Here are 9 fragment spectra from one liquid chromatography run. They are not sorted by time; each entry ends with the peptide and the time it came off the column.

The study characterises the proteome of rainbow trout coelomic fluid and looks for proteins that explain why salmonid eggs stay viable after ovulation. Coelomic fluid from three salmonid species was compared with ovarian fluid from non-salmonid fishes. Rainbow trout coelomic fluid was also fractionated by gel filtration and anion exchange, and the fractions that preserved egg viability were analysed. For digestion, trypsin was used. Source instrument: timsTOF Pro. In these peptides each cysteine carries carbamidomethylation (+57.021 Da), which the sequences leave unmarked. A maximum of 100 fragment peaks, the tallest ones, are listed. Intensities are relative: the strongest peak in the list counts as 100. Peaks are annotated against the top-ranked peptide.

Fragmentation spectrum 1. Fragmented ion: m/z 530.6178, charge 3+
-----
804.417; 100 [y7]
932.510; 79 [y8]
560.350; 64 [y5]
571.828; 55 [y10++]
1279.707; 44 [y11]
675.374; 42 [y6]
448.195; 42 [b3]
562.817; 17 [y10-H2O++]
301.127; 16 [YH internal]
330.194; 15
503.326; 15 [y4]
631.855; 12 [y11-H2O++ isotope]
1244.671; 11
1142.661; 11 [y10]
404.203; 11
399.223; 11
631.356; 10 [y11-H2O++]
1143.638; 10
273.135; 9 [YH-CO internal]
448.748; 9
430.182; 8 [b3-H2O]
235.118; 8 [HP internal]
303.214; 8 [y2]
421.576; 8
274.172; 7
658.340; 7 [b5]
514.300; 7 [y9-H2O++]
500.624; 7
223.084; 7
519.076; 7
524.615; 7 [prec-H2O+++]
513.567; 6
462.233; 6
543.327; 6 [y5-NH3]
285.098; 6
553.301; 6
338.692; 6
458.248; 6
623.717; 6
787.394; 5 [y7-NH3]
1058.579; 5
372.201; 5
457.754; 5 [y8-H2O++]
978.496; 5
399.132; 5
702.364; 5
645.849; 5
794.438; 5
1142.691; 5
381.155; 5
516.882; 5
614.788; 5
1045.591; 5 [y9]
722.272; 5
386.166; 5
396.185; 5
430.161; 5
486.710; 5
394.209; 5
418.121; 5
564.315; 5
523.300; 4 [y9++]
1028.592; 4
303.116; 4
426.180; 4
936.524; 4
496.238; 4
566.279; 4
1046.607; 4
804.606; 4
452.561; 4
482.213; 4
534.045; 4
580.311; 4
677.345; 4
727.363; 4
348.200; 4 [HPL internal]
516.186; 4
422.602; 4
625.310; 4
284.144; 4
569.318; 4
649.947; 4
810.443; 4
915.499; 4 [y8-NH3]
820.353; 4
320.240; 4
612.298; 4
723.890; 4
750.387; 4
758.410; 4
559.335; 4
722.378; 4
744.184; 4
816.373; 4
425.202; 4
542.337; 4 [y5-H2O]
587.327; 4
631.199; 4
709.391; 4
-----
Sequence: FYHPLKEDGSLKR
How sure: 99%
Elution time: 18.7 minutes

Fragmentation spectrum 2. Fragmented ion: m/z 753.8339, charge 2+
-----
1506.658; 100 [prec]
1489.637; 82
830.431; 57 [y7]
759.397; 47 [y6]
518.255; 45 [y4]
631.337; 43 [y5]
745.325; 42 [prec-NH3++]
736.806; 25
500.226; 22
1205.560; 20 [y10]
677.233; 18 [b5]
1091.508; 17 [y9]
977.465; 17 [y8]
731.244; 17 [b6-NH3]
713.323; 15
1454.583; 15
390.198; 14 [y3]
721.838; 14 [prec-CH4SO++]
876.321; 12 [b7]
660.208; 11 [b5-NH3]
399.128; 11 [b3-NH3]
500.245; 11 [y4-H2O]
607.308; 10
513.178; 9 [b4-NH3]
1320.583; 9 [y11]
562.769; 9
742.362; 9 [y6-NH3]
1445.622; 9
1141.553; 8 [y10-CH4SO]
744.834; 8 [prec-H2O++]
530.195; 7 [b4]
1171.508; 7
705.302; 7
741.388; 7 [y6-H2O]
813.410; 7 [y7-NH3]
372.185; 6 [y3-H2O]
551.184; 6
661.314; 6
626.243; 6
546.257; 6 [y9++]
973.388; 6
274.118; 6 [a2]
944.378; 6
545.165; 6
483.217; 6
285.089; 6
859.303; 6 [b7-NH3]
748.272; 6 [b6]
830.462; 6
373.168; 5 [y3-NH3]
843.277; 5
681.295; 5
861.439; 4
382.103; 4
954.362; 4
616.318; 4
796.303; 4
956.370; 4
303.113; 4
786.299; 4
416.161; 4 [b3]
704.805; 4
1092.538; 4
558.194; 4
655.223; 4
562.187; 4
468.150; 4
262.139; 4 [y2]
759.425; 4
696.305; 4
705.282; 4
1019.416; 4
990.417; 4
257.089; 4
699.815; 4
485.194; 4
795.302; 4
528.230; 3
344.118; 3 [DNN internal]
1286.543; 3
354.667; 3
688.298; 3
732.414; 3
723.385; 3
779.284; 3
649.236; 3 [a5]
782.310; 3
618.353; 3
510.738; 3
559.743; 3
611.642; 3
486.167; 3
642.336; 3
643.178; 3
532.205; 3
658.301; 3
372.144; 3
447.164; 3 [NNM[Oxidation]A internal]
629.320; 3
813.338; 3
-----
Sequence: WDNNM[Oxidation]AQIQQDK
How sure: 99%
Elution time: 20.7 minutes

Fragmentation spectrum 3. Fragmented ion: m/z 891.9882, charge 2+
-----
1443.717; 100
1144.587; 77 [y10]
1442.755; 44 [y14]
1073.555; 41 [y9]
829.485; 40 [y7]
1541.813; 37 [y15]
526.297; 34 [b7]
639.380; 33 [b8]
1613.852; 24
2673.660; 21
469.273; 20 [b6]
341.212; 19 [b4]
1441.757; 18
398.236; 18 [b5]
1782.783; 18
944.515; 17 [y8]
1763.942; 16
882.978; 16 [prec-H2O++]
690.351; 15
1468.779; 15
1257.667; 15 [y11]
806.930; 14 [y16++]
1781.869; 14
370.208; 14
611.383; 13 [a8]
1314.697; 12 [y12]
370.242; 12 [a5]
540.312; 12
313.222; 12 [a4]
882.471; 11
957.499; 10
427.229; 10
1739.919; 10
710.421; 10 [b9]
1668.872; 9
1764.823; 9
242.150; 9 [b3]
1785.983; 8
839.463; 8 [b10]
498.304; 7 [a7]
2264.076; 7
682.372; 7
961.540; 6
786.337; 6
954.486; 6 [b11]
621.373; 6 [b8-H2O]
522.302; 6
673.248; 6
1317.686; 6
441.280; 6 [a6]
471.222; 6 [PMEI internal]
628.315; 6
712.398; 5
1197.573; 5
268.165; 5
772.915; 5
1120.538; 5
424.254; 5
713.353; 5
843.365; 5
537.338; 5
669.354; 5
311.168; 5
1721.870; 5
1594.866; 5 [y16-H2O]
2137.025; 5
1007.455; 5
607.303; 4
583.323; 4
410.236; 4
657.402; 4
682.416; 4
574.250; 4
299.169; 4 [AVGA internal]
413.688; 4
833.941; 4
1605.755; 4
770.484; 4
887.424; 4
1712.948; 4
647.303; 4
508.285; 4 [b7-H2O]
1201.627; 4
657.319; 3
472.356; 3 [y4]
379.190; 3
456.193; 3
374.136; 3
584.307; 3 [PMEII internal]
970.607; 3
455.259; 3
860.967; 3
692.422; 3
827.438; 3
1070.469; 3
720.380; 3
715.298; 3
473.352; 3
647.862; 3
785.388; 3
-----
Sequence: AVAVGAGIAEDPMEIIVK
How sure: 99%
Elution time: 81.3 minutes

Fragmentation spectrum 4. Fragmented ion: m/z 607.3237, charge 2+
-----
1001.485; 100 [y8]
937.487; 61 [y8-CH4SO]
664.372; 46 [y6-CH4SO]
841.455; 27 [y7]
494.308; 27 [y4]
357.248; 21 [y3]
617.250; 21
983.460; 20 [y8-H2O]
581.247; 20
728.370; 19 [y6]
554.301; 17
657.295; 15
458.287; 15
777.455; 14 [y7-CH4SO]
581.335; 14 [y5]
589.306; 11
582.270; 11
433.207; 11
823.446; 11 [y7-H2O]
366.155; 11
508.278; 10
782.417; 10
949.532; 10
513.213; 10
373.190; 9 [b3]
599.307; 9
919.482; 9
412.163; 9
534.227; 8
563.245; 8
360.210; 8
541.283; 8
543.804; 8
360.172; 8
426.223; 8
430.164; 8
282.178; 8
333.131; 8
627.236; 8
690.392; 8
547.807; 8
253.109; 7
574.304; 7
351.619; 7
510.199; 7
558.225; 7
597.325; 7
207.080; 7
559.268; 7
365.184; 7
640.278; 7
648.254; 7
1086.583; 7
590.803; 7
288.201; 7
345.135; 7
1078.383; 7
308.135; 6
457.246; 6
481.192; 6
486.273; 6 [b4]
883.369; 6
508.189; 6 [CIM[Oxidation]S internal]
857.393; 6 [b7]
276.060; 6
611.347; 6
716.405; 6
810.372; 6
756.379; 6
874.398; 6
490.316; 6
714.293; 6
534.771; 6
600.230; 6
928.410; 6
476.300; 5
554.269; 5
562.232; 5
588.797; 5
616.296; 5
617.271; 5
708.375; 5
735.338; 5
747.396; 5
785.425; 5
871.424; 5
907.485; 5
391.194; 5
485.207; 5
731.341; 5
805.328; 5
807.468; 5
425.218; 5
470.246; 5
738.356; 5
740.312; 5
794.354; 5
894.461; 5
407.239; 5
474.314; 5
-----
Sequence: VICIM[Oxidation]SHPIK
How sure: 99%
Likely co-fragmented peptide: EHYQVVIEAK (2+), giving 558.225 [b4], 657.295 [b5], 949.532 [y8], 1086.583 [y9]
Elution time: 24.3 minutes

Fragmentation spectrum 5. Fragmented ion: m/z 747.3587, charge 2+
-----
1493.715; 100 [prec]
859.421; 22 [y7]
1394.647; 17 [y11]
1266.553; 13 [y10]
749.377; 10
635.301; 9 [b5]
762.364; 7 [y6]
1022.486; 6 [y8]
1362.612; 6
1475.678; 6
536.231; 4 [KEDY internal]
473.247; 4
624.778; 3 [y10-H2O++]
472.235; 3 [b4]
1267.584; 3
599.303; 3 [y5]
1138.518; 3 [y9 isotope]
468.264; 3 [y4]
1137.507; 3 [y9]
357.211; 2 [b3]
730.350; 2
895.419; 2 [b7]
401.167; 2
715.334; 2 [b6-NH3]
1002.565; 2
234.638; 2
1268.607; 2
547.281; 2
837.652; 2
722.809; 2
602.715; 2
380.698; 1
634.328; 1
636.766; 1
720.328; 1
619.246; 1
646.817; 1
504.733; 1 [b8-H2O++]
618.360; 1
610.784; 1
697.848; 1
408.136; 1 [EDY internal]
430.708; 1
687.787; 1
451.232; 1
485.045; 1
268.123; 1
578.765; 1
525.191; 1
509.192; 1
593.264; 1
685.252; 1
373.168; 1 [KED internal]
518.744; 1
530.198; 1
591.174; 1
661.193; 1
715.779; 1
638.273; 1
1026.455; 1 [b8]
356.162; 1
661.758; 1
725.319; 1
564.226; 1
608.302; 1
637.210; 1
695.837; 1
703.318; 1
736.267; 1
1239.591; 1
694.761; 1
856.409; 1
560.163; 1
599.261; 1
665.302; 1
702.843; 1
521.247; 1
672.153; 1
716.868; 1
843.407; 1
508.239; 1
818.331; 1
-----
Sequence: VKEDYPYMHGVR
How sure: 99%
Elution time: 23.1 minutes

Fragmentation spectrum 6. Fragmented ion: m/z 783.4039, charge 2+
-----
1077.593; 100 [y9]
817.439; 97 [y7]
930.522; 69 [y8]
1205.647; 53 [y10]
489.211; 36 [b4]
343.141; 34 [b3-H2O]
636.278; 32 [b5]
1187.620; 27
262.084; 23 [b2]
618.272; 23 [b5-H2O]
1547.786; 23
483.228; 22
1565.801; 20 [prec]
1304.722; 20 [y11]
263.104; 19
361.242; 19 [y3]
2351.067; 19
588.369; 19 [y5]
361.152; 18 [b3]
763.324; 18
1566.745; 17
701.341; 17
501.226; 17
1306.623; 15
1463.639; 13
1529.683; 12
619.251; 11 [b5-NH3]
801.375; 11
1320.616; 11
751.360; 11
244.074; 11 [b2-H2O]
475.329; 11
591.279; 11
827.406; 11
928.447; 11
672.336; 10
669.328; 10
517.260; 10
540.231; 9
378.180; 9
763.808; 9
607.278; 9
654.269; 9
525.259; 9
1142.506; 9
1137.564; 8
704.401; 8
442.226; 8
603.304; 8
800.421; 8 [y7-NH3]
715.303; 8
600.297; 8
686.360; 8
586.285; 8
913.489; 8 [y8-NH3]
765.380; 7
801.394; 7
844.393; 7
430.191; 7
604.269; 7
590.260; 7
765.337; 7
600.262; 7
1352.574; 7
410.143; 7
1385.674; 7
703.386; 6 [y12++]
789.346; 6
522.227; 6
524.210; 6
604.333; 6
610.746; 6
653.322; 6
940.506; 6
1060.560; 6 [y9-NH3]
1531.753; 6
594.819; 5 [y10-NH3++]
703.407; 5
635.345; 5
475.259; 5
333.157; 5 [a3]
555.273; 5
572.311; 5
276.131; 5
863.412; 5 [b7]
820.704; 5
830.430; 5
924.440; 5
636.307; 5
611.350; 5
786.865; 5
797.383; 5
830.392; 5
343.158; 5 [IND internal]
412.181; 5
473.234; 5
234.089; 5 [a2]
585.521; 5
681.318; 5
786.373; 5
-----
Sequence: CTVQFINDNITIK
How sure: 99%
Elution time: 65.4 minutes

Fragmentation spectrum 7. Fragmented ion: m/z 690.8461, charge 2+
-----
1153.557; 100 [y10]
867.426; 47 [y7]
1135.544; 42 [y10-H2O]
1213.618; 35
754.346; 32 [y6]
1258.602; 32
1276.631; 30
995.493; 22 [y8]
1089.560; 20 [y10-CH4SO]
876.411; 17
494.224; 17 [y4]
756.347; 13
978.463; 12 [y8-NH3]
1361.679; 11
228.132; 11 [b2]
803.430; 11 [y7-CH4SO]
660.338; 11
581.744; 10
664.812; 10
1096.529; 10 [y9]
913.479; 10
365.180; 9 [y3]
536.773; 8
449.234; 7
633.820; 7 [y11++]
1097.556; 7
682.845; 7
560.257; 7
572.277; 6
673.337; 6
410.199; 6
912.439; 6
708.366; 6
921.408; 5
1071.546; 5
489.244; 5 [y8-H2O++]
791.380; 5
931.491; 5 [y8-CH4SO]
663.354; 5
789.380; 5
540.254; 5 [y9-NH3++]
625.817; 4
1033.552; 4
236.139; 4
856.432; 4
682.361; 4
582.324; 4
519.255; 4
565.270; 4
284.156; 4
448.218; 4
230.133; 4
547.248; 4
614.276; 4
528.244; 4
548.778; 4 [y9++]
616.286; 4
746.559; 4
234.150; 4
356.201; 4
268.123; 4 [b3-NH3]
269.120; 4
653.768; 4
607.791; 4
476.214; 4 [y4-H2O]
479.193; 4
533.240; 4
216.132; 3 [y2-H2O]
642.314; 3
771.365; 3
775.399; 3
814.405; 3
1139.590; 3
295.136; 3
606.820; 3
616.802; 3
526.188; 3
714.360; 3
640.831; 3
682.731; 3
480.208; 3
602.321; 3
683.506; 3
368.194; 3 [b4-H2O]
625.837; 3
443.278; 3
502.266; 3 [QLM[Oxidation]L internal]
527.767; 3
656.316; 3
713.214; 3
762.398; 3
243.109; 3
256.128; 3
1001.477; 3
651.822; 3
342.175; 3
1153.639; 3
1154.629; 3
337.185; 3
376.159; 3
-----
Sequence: NLGTQLM[Oxidation]LEMSK
How sure: 99%
Elution time: 55.4 minutes

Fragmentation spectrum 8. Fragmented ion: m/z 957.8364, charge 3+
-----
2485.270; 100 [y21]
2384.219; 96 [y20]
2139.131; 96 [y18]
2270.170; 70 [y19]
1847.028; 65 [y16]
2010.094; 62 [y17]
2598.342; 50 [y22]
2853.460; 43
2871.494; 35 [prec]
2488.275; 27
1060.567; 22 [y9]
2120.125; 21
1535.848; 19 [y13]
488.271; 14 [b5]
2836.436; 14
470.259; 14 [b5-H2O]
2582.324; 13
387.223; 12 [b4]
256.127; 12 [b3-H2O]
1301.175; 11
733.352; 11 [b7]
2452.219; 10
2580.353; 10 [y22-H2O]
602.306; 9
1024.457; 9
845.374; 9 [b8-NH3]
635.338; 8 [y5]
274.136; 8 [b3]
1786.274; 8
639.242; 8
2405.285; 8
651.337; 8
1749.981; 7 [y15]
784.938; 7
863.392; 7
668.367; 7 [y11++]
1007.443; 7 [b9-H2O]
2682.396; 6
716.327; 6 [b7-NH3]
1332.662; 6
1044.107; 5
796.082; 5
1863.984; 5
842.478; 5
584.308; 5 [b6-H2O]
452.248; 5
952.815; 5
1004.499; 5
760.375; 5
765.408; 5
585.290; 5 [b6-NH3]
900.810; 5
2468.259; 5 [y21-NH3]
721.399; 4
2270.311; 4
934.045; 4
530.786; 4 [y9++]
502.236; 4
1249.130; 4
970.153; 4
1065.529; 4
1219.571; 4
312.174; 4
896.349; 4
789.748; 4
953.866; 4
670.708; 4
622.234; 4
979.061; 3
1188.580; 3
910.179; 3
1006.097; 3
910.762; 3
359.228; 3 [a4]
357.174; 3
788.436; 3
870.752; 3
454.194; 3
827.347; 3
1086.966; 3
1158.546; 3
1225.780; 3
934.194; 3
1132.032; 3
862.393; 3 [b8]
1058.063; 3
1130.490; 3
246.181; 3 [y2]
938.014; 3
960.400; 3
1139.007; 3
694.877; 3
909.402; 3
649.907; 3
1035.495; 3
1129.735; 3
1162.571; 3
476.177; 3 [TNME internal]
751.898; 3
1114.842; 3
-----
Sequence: SSVLTNMEYPTLSLFKPQVTPEYVK
How sure: 99%
Elution time: 86.1 minutes

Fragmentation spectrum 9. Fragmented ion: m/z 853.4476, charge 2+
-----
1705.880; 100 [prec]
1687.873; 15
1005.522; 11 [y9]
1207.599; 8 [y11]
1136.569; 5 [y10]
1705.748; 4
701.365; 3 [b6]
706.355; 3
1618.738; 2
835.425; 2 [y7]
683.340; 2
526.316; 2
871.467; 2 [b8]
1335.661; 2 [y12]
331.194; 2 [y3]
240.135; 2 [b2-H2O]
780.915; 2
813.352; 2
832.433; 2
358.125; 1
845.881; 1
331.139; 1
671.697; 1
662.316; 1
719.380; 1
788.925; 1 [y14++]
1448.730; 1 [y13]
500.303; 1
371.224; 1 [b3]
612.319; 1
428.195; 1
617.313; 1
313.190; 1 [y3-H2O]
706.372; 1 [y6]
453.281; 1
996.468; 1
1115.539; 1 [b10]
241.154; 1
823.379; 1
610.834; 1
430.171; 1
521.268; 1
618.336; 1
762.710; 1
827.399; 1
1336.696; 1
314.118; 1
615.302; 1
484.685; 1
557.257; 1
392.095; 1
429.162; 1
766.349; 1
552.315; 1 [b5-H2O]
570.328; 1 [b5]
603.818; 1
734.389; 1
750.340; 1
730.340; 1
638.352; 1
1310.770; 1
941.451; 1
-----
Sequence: EKLQAMGLEDLFSPK
How sure: 99%
Elution time: 74.0 minutes